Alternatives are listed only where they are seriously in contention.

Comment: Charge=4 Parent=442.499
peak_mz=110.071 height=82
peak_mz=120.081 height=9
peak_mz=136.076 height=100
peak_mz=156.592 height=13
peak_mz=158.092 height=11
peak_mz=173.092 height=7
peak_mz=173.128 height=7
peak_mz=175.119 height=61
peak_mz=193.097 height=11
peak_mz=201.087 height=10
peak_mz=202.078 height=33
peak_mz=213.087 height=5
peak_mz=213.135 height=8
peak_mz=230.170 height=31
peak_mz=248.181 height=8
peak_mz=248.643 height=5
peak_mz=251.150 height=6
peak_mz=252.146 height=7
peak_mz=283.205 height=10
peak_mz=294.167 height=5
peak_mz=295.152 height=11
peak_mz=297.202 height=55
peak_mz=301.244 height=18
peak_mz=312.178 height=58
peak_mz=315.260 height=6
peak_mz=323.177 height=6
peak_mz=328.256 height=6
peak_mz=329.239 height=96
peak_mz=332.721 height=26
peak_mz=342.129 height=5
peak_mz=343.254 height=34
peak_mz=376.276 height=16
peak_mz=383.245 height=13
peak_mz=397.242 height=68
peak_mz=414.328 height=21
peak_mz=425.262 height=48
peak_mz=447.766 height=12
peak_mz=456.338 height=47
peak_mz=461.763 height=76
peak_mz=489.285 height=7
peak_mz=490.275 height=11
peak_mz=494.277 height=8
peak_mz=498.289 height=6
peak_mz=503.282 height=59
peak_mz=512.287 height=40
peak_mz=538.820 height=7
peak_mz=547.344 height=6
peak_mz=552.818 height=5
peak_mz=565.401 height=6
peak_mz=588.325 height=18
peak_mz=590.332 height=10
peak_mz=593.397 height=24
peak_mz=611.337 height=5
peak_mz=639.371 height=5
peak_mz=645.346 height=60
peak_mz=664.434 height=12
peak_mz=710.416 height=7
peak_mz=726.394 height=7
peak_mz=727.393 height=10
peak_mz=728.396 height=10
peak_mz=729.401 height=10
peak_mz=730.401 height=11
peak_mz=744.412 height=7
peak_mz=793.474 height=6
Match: [+229.1629]-ILHAEQ[+0.9840]TVGYIHR (almost certain, 99%)
Modified residues: a TMT 6/10/11-plex tag on the N-terminus and deamidation on Q6 | Chemical formula: C77[13C]4H128N21[15N]O22 | Monoisotopic mass: 1765.9678 Da | Share of listed intensity explained: 73% | Cleavages seen: 12 of 12 | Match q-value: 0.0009 | Residues whose order the peaks leave open: none
Peak identities: 175.119 y1+, 312.178 y2+, 156.592 y2++, 425.262 y3+, 213.135 y3++, 588.325 y4+, 645.346 y5+, 323.177 y5++, 744.412 y6+, 343.254 b1+, 456.338 b2+, 593.397 b3+, 297.202 b3++, 664.434 b4+, 332.721 b4++, 793.474 b5+, 397.242 b5++, 461.763 b6++, 512.287 b7++, 590.332 b9++, 158.092 y1-NH3+, 294.167 y2-H2O+, 295.152 y2-NH3+, 727.393 y6-NH3+, 503.282 b7-H2O++, 552.818 b8-H2O++, 315.260 a1+, 565.401 a3+, 173.092 AE-CO internal, 201.087 AE internal, 251.150 LH internal, 110.071 H immonium, 136.076 Y immonium, 230.170 tag ion

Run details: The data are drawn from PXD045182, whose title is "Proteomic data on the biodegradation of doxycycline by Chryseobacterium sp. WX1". This one is from Chryseobacterium sp. P567. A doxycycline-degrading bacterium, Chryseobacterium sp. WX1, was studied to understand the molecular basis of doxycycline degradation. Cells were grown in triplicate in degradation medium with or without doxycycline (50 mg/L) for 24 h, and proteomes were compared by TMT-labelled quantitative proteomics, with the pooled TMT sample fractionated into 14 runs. Sample details: strain: WX1; material: cells; time: 24 h; medium: doxycycline degradation medium. The protease here was trypsin. Recorded with HCD fragmentation (instrument: Orbitrap Exploris 480).